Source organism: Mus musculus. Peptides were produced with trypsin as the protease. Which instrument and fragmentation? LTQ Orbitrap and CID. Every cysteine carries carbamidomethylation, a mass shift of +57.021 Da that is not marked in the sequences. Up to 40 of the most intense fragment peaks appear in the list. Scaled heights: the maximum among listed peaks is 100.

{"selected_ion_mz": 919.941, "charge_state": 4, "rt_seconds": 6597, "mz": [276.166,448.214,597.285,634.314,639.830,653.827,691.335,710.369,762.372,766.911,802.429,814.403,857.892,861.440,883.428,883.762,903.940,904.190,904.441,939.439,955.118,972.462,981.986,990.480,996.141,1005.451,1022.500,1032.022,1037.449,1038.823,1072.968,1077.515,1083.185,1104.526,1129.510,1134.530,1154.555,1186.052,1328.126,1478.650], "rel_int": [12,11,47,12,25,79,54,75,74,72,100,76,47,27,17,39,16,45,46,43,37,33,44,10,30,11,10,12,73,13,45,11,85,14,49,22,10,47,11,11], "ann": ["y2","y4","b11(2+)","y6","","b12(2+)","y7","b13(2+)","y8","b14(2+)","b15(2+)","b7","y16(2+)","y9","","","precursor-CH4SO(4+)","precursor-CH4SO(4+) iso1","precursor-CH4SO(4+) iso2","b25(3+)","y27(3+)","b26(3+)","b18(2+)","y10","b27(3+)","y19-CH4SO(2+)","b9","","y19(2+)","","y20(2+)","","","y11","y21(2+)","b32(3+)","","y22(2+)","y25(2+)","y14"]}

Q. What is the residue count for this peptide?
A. Length: 34 residues.

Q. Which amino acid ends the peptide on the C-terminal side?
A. R (arginine).

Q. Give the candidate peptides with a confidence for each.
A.
  SEINRVDAHGNILLAPM(ox)DVHNEMNEVAGSVGDTR (firm)

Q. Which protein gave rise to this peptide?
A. Gamma-aminobutyric acid receptor subunit beta-3 (Gabrb3, P63080), residues 356 to 389.

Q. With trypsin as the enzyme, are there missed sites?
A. missed=1; after R5.

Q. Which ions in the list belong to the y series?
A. y2, y4, y6, y7, y8, y9, y10, y11, y14, y16, y19, y20, y21, y22, y25 and y27.

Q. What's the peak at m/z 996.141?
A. The m/z 996.141 peak is b27(3+), meaning the first 27 residues (SEINRVDAHGNILLAPMDVHNEMNEVA), charge 3+.